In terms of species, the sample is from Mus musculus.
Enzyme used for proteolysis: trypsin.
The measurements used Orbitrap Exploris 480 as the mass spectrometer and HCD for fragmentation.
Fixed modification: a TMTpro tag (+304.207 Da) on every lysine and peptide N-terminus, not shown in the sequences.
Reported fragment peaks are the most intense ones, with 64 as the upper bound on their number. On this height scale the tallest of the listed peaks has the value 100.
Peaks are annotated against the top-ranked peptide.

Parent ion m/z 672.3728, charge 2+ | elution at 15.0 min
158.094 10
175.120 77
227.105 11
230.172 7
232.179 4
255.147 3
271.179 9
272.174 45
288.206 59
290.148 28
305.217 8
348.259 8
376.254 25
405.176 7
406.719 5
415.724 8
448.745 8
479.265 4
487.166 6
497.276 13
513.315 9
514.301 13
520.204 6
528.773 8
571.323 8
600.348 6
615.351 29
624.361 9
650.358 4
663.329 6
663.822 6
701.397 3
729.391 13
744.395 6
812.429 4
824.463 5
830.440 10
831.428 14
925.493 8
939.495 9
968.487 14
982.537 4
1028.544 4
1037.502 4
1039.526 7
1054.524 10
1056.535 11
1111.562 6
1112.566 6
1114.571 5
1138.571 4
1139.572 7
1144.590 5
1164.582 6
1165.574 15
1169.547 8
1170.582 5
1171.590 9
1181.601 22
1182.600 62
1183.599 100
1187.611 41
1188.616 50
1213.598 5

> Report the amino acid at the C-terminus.
R, that is, arginine.

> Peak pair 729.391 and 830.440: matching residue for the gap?
Gap of 101.049 observed, consistent with residue mass 101.048 for threonine (T).

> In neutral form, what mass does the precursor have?
Taking the proton mass 1.00728 off the m/z and then multiplying by 2 gives 1342.731 Da.

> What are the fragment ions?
{"y1-NH3": 158.094, "y1": 175.120, "y2-NH3": 271.179, "y2": 288.206, "tag ion": 305.217, "a1": 348.259, "b1": 376.254, "b5-H2O^2": 406.719, "b5^2": 415.724, "y4-NH3": 497.276, "b2": 513.315, "y4": 514.301, "b7^2": 528.773, "b3": 600.348, "y5": 615.351, "a4": 701.397, "b4": 729.391, "y6": 744.395, "b5-H2O": 812.429, "b5": 830.440, "y7": 831.428, "y8": 968.487, "a7": 1028.544, "b7": 1056.535}

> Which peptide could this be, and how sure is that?
#1 AHSETPEIR	firm, 99%

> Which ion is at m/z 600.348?
Identity of m/z 600.348: b3 - the first 3 residues (AHS), charge 1+.